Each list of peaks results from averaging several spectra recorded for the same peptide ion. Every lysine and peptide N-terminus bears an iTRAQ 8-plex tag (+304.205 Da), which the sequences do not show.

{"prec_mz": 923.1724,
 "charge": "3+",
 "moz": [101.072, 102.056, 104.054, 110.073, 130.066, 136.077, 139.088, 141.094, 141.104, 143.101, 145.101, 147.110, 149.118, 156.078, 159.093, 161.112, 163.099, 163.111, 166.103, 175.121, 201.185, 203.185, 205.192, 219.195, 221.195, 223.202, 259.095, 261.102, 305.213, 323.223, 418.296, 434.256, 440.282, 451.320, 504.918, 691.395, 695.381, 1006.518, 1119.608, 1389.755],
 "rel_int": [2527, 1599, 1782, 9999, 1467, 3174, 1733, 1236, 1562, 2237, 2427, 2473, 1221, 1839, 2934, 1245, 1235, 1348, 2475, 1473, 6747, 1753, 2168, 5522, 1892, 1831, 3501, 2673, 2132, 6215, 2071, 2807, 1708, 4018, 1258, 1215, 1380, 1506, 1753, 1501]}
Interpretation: ESGIWELFIPGAHNGQLYK
Probability: 90%
Mods: only the fixed ones
Bond coverage: 5 of 18
Species: Escherichia coli
Order not fixed by the main ion series: S2-I4, W5-E6, F8-Y18
What each peak is: immonium Q 101.072, immonium E 102.056, immonium H 110.073, immonium Y 136.077, immonium W 159.093, tag ion 305.213, b1 434.256, y1 451.320, b4 691.395, b6 1006.518, b7 1119.608

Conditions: Sample source (organism): Escherichia coli. The data were collected using HCD fragmentation.